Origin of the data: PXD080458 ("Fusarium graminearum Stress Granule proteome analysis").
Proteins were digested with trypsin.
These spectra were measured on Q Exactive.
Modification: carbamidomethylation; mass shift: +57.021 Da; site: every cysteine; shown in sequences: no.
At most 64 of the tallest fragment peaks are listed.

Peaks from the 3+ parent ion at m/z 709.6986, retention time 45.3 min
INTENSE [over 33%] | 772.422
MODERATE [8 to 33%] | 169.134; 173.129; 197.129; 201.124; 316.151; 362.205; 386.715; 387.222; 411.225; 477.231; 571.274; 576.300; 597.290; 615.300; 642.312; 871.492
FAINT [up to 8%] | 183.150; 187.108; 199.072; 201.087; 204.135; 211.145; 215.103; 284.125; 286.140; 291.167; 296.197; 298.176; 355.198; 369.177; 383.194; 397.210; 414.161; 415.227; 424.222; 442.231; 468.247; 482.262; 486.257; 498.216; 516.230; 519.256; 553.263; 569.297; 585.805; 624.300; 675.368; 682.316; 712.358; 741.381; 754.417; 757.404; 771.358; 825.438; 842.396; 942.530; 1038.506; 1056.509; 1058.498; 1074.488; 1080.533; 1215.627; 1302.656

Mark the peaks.
204.135 [y(2) +GK]; 291.167 [y(3) +S]; 362.205 [y(4) +A]; 477.231 [y(5) +D]; 576.300 [y(6) +V]; 675.368 [y(7) +V]; 772.422 [y(8) +P]; 386.715 [y(8)^2]; 871.492 [y(9) +V]; 942.530 [y(10) +A]; 1215.627 [y(13) +GSE]; 1302.656 [y(14) +S]; 201.124 [b(2) +TV]; 316.151 [b(3) +D]; 486.257 [b(5) +VA]; 615.300 [b(6) +E]; 712.358 [b(7) +P]; 825.438 [b(8) +L]; 187.108 [y(2)-NH3]; 754.417 [y(8)-H2O]; 397.210 [b(4)-H2O]; 468.247 [b(5)-H2O]; 597.290 [b(6)-H2O]; 1038.506 [b(11)-H2O]; 173.129 [a(2)]; 169.134 [int(VP-CO)]; 183.150 [int(PL-CO)]; 197.129 [int(VP)]; 201.087 [int(AE)]; 211.145 [int(PL)]; 215.103 [int(VD)]; 286.140 [int(DVA)]; 296.197 [int(VPV)]; 298.176 [int(PLS)]; 355.198 [int(PLSG)]; 411.225 [int(AEPL)]; 442.231 [int(PLSGS)]; 482.262 [int(PVVDA)]; 569.297 [int(PVVDAS)]; 571.274 [int(PLSGSE)]

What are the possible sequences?
TVDVAEPLSGSEAVPVVDASGK (firm)

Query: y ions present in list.
y2, y3, y4, y5, y6, y7, y8, y9, y10, y13 and y14.